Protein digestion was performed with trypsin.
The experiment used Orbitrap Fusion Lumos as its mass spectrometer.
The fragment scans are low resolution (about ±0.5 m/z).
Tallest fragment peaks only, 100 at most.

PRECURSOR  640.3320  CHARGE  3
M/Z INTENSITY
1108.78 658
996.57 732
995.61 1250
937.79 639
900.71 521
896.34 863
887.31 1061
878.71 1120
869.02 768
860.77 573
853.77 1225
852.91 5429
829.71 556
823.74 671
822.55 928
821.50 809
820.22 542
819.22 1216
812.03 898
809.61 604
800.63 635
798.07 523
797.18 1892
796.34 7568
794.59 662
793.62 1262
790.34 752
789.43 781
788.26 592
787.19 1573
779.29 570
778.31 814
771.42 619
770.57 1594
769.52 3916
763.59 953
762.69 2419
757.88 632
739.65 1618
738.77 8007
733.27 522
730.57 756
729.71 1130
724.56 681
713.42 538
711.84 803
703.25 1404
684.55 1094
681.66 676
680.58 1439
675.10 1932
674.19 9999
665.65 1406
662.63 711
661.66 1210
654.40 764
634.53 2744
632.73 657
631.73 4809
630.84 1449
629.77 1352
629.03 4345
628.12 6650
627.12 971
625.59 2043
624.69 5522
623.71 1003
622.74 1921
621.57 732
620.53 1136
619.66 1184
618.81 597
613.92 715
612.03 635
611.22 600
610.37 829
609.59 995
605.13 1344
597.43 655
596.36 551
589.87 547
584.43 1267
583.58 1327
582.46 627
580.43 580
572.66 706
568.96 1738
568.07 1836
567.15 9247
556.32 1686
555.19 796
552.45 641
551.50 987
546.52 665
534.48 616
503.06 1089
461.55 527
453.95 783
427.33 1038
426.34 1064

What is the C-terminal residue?
K, lysine.

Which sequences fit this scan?
QSLDEVDPELLETFRK (almost certain)

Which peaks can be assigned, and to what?
551.50 [y4] | 567.15 [y9^2] | 624.69 [y10^2] | 634.53 [p-18^3] | 674.19 [y11^2] | 738.77 [y12^2] | 793.62 [y6] | 794.59 [y6+i] | 796.34 [y13^2] | 852.91 [y14^2] | 896.34 [y15^2]

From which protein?
ATP-binding cassette transporter, subfamily I, member 12, SmABCI12 (SmABCI12, D8RDB1), residues 147 to 162 (shared; other genes: 1).

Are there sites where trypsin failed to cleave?
1, on the C-terminal side of R15.